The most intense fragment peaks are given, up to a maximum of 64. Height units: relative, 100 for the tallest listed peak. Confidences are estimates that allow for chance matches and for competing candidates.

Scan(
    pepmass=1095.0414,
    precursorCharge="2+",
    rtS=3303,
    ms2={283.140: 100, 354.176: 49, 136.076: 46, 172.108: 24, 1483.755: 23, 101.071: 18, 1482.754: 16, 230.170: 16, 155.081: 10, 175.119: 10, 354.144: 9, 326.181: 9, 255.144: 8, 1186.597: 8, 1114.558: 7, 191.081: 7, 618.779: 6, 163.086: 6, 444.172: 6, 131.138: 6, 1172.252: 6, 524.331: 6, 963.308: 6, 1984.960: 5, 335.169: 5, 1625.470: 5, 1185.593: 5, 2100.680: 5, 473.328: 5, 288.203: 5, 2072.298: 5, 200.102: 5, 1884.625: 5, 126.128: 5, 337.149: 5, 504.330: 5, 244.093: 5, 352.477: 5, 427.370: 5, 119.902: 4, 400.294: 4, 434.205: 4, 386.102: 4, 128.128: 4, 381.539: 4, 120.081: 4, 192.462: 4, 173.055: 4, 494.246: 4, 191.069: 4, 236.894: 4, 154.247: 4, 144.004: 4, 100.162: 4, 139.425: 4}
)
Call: [Carbamyl]-FYPGQAPSLAENFAEHVLR
Estimated confidence: strong, 90%
Mods: carbamylation on the N-terminus
Elemental formula: C100H145N27O29
Calculated monoisotopic mass: 2188.0702 Da
Cleavages seen: 8 of 18
Protein's organism: Homo sapiens
Order not fixed by the main ion series: P3-A6, P7-L9, E11-E15, H16-V17
What each peak is:
Imm-Q 101.071
Imm-F 120.081
Imm-Y 136.076
a1 163.086
y1 175.119
b1 191.081
int(PGQ) 283.140
y2 288.203
b2 354.144
int(PGQA) 354.176
y4 524.331
y9 1114.558
y10 1185.593
y13 1482.754
y13 M+1 1483.755

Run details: Organism(s): Homo sapiens. Recorded for this sample: strain: U1810; material: lung cancer cell line cells; time: 32 h after transfection; method: TMT-10plex, HiRIEF, Q Exactive. The protease here was trypsin. Peptides were fragmented with HCD.